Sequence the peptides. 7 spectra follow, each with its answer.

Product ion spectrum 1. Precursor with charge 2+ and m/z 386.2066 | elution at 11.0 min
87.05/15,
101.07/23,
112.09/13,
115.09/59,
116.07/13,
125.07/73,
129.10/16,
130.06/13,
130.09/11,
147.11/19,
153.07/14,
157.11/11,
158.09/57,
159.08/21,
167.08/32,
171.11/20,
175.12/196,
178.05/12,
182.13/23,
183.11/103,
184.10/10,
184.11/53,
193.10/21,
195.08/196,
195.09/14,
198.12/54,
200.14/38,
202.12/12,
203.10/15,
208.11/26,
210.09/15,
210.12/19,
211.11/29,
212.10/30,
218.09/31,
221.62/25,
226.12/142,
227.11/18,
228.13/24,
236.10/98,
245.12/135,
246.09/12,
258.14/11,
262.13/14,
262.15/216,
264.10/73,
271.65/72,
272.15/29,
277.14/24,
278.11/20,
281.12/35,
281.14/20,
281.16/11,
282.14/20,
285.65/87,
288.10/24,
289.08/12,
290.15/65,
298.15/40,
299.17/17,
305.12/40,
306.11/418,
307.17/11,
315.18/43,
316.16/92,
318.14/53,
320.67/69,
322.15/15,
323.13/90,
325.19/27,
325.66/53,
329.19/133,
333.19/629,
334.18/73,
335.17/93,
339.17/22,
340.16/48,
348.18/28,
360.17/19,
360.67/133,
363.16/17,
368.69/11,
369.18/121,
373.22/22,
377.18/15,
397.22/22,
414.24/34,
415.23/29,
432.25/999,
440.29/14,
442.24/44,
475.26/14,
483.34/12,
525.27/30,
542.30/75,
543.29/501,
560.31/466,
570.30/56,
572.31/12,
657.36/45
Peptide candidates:
1. NPQVASR | 0.99
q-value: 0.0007
Fragment assignments: 87.05 a(1), 101.07 imm. Q, 112.09 imm. R-NH3, 157.11 y(1)-H2O, 158.09 y(1)-NH3, 159.08 internal AS, 171.11 internal VA, 175.12 y(1), 184.11 a(2), 195.08 b(2)-NH3, 198.12 internal PQ-CO, 200.14 internal QV-CO, 212.10 b(2), 226.12 internal PQ, 228.13 internal QV, 245.12 y(2)-NH3, 258.14 internal VAS, 262.15 y(2), 271.65 y(5)-H2O²⁺, 272.15 y(5)-NH3²⁺, 299.17 internal QVA, 315.18 y(3)-H2O, 316.16 y(3)-NH3, 320.67 y(6)-NH3²⁺, 322.15 b(3)-H2O, 323.13 b(3)-NH3, 325.19 internal PQV, 329.19 y(6)²⁺, 333.19 y(3), 340.16 b(3), 414.24 y(4)-H2O, 415.23 y(4)-NH3, 432.25 y(4), 542.30 y(5)-H2O, 543.29 y(5)-NH3, 560.31 y(5), 657.36 y(6)

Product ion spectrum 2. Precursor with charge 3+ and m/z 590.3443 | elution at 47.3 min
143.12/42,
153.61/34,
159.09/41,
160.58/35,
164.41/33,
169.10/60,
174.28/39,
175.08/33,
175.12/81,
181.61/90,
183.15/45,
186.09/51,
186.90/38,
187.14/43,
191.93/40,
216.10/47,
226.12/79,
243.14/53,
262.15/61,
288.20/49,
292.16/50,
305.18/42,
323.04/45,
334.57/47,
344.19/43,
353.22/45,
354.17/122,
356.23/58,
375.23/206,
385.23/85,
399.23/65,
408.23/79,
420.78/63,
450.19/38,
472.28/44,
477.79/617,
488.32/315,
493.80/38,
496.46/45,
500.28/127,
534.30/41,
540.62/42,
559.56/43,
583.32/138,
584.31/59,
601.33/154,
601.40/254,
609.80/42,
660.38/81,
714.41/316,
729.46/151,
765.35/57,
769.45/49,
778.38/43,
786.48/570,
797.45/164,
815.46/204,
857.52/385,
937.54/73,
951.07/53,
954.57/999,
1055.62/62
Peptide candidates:
1. KNTGVTLTPAGQLLLSR | 0.99
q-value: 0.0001
Fragment assignments: 169.10 internal PA, 175.12 y(1), 186.09 internal GQ, 216.10 internal NT, 226.12 b(2)-NH3, 243.14 b(2), 262.15 y(2), 292.16 b(6)-H2O²⁺, 344.19 b(3), 354.17 internal PAGQ, 356.23 y(6)-H2O²⁺, 375.23 y(3), 385.23 y(7)-NH3²⁺, 399.23 b(8)-H2O²⁺, 408.23 b(8)²⁺, 477.79 y(9)²⁺, 488.32 y(4), 500.28 b(5), 583.32 b(6)-H2O, 601.33 b(6), 601.40 y(5), 714.41 b(7), 729.46 y(6), 769.45 y(7)-NH3, 786.48 y(7), 797.45 b(8)-H2O, 815.46 b(8), 857.52 y(8), 937.54 y(9)-NH3, 954.57 y(9), 1055.62 y(10)

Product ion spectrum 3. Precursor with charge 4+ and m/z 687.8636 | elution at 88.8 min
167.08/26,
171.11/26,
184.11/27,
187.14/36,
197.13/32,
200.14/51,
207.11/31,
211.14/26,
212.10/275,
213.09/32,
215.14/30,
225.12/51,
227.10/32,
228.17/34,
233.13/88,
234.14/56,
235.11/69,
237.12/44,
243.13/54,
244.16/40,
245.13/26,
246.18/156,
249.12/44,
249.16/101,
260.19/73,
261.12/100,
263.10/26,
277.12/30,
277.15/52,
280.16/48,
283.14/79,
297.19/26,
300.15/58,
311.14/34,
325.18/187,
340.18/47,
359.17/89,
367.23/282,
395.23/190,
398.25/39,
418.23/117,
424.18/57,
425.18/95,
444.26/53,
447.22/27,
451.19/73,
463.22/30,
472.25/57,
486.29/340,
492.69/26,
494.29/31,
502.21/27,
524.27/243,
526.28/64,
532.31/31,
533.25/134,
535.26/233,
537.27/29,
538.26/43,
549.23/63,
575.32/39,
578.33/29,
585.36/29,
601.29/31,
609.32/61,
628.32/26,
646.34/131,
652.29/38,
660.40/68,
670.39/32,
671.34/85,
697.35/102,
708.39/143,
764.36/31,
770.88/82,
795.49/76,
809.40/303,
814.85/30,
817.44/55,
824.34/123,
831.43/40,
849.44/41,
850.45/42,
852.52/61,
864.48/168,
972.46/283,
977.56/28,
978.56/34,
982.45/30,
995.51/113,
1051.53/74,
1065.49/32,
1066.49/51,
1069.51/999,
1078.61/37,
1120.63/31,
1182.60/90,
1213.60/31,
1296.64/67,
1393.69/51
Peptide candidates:
1. YFNLPTILTTSFETGPNGPLVPELK | 0.90
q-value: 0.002
Fragment assignments: 260.19 y(2), 283.14 a(2), 311.14 b(2), 398.25 y(7)²⁺, 425.18 b(3), 486.29 y(4), 532.31 y(10)²⁺, 538.26 b(4), 585.36 y(5), 795.49 y(7), 831.43 b(7)-H2O, 849.44 b(7), 850.45 b(7) M+1, 852.52 y(8), 1120.63 y(11)

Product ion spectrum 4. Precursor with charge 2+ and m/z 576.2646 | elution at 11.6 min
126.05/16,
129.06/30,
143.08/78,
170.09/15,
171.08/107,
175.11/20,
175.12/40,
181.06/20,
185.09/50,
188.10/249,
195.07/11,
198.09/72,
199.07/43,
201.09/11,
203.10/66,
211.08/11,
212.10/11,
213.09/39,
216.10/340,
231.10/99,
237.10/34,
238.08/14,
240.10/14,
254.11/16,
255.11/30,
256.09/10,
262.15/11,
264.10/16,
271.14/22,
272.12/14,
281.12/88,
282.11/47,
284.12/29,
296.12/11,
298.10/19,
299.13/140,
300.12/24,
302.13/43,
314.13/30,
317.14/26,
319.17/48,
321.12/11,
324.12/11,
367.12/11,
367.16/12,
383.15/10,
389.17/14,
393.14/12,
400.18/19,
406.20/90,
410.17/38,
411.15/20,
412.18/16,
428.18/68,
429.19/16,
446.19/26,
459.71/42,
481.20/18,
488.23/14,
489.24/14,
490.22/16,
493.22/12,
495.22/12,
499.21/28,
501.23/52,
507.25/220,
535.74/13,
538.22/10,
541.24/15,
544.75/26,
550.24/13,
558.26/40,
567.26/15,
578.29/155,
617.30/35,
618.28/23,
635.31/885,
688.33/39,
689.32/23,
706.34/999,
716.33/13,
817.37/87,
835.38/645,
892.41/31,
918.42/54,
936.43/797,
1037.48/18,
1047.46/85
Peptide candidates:
1. NTTEAGATSGSR | 0.99
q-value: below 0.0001
Fragment assignments: 129.06 internal AG, 175.11 internal TT-CO, 175.12 y(1), 185.09 internal TT-H2O, 188.10 a(2), 198.09 b(2)-H2O, 199.07 b(2)-NH3, 201.09 internal EA, 203.10 internal TT, 213.09 internal TE-H2O, 216.10 b(2), 231.10 internal TE, 262.15 y(2), 284.12 internal TEA-H2O, 299.13 b(3)-H2O, 300.12 b(3)-NH3, 302.13 internal TEA, 317.14 b(3), 319.17 y(3), 389.17 y(4)-NH3, 406.20 y(4), 428.18 b(4)-H2O, 446.19 b(4), 459.71 y(10)-H2O²⁺, 489.24 y(5)-H2O, 490.22 y(5)-NH3, 499.21 b(5)-H2O, 507.25 y(5), 567.26 p-H2O²⁺, 578.29 y(6), 617.30 y(7)-H2O, 618.28 y(7)-NH3, 635.31 y(7), 688.33 y(8)-H2O, 689.32 y(8)-NH3, 706.34 y(8), 817.37 y(9)-H2O, 835.38 y(9), 918.42 y(10)-H2O, 936.43 y(10), 1037.48 y(11)

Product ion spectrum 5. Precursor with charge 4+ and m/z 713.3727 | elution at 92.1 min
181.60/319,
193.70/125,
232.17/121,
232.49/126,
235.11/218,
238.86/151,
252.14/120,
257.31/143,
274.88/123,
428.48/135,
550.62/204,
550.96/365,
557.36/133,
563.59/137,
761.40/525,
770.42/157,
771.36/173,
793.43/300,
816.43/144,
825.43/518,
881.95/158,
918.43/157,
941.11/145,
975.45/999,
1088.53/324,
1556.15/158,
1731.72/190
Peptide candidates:
1. VM(ox)EEILALRHELAQLLGFENYAFK | 0.90
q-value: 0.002
Fragment assignments: 235.11 internal YA, 550.62 b(14)³⁺, 550.96 b(14)³⁺ M+1, 761.40 b(13)²⁺, 771.36 y(6), 816.43 b(14)-H2O²⁺, 825.43 b(14)²⁺, 918.43 y(7), 975.45 y(8), 1088.53 y(9)

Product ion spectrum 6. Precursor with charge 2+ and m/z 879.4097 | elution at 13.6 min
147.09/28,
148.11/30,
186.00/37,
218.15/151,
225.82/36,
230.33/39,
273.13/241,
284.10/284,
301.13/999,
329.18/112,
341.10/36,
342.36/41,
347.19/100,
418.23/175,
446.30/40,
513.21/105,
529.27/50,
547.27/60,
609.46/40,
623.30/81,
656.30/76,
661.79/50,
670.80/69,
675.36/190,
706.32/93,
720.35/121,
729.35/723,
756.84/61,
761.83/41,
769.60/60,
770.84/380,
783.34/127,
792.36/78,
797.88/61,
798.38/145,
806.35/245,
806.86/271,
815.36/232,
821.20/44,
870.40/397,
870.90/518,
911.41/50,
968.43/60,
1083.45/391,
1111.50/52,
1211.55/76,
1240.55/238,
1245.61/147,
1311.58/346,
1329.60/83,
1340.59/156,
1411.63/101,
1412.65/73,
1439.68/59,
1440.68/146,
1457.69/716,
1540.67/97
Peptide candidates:
1. YHPDRNQGDKEAEAK | 0.99
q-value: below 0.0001
Fragment assignments: 218.15 y(2), 273.13 a(2), 301.13 b(2), 329.18 y(3)-H2O, 347.19 y(3), 418.23 y(4), 513.21 b(4), 547.27 y(5), 623.30 y(11)²⁺, 661.79 b(11)-H2O²⁺, 670.80 b(11)²⁺, 675.36 y(6), 706.32 b(12)²⁺, 720.35 y(13)-H2O²⁺, 729.35 y(13)²⁺, 761.83 b(13)-H2O²⁺, 770.84 b(13)²⁺, 797.88 y(14)²⁺, 806.35 b(14)²⁺, 806.86 b(14)²⁺ M+1, 870.40 p-H2O²⁺, 870.90 p-NH3²⁺, 911.41 b(7), 968.43 b(8), 1083.45 b(9), 1211.55 b(10), 1245.61 y(11), 1340.59 b(11), 1411.63 b(12), 1439.68 y(13)-H2O, 1440.68 y(13)-NH3, 1457.69 y(13), 1540.67 b(13)

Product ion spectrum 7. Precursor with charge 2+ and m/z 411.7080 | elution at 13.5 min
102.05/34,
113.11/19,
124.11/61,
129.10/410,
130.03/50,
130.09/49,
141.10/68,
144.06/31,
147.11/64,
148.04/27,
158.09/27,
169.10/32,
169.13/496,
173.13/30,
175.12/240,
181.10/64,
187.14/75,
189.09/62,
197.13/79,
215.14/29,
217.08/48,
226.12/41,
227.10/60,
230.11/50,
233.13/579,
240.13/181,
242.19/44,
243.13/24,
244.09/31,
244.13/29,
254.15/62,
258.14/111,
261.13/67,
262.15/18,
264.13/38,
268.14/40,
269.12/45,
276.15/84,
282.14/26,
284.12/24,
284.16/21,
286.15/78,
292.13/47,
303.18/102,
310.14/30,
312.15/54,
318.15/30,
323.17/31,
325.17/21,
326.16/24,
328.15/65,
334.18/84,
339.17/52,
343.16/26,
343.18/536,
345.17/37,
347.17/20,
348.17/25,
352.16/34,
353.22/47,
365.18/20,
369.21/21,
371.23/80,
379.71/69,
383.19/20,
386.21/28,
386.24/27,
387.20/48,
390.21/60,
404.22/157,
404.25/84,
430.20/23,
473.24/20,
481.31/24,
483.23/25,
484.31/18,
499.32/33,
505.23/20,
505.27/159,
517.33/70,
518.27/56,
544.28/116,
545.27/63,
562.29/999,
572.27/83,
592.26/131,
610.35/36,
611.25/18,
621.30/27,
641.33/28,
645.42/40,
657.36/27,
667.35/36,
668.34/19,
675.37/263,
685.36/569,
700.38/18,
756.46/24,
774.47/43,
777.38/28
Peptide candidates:
1. M(ox)LGTTQR | 0.99
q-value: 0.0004
Fragment assignments: 158.09 y(1)-NH3, 175.12 y(1), 197.13 b(2)-CH4SO, 233.13 a(2), 254.15 b(3)-CH4SO, 261.13 b(2), 286.15 y(2)-NH3, 303.18 y(2), 318.15 b(3), 379.71 p-CH4SO²⁺, 386.21 y(3)-H2O, 387.20 y(3)-NH3, 404.22 y(3), 505.27 y(4), 544.28 y(5)-H2O, 562.29 y(5), 657.36 y(6)-H2O, 675.37 y(6)

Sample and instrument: Protease: trypsin. Peptides were fragmented with HCD and the spectra were recorded on Orbitrap Fusion Lumos.